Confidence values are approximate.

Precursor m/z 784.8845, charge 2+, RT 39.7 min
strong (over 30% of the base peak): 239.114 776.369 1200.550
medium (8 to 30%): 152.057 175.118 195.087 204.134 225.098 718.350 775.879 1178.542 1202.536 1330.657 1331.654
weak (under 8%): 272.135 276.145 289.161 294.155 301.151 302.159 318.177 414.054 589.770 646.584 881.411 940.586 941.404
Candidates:
#1 HTVAQANATLDENGK: 90%
Chemical formula: C64H105N21O25
Calculated mass: 1567.7590 Da
Precursor mass error: -2.9 ppm
Matched intensity: 27%
Bond coverage: 3 of 14
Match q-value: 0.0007
Protein match: DNA-directed RNA polymerase subunit beta (rpoB, Q5LMQ5)
Protein positions: 634-648
Organism: Ruegeria pomeroyi
Peak assignments: y2 at 204.134, y3 at 318.177, y13 at 1330.657, b2 at 239.114, y3-NH3 at 301.151, prec-H2O 2+ at 775.879, y13 isotope at 1331.654

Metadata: Organisms in this study: Alteromonas macleodii and Ruegeria pomeroyi DSS-3. Protease for the digest: trypsin. Instrument = Orbitrap Fusion.